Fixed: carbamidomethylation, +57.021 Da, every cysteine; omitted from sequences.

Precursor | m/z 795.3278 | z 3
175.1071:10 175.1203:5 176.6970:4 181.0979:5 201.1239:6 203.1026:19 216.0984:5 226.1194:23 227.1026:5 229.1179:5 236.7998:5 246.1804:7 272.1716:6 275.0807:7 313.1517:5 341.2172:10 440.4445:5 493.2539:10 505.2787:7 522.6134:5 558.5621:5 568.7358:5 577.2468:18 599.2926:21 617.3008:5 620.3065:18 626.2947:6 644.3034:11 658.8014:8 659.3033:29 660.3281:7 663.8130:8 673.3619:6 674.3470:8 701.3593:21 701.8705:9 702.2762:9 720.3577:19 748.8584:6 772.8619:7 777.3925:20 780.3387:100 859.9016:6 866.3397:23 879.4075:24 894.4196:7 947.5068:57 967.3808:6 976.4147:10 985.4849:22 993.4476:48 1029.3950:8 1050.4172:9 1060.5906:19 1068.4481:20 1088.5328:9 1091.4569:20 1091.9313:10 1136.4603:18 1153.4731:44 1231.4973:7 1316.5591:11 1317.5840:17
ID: TTPQSEM[Oxidation]GGYYCNVCDCVVK
Confidence in the match: 90%
Modifications: oxidation on M7 | Explained intensity: 49% | Backbone bonds with an ion: 9 of 19 | Source protein: Zinc finger matrin-type protein 2 (ZMAT2, Q96NC0) | Location: 71-90 | Observed mass: 2382.962 Da
Fragment assignments:
175.1071 10 a2
175.1203 5 unknown
176.6970 4 unknown
181.0979 5 unknown
201.1239 6 unknown
203.1026 19 b2
216.0984 5 internal QS
226.1194 23 internal PQ
227.1026 5 unknown
229.1179 5 unknown
236.7998 5 unknown
246.1804 7 y2
272.1716 6 unknown
275.0807 7 internal CN
313.1517 5 internal PQS
341.2172 10 unknown
440.4445 5 unknown
493.2539 10 unknown
505.2787 7 y4
522.6134 5 unknown
558.5621 5 unknown
568.7358 5 y9-17^2
577.2468 18 y9^2
599.2926 21 unknown
617.3008 5 unknown
620.3065 18 y5
626.2947 6 unknown
644.3034 11 unknown
658.8014 8 unknown
659.3033 29 unknown
660.3281 7 unknown
663.8130 8 unknown
673.3619 6 unknown
674.3470 8 unknown
701.3593 21 unknown
701.8705 9 unknown
702.2762 9 unknown
720.3577 19 unknown
748.8584 6 unknown
772.8619 7 unknown
777.3925 20 unknown
780.3387 100 y6
859.9016 6 unknown
866.3397 23 unknown
879.4075 24 y7
894.4196 7 unknown
947.5068 57 unknown
967.3808 6 unknown
976.4147 10 y8-17
985.4849 22 unknown
993.4476 48 y8
1029.3950 8 unknown
1050.4172 9 b10-18
1060.5906 19 unknown
1068.4481 20 b10
1088.5328 9 unknown
1091.4569 20 y18^2
1091.9313 10 unknown
1136.4603 18 y9-17
1153.4731 44 y9
1231.4973 7 b11
1316.5591 11 y10
1317.5840 17 unknown

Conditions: organism=Homo sapiens. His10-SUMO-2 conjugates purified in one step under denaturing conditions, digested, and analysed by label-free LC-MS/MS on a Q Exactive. Conditions of this sample: strain: U2OS; treatment: hydroxyurea; time: 24 h; extract: His10-SUMO-2 conjugate purification (denaturing). The proteins had been digested by trypsin. Fragmentation by HCD.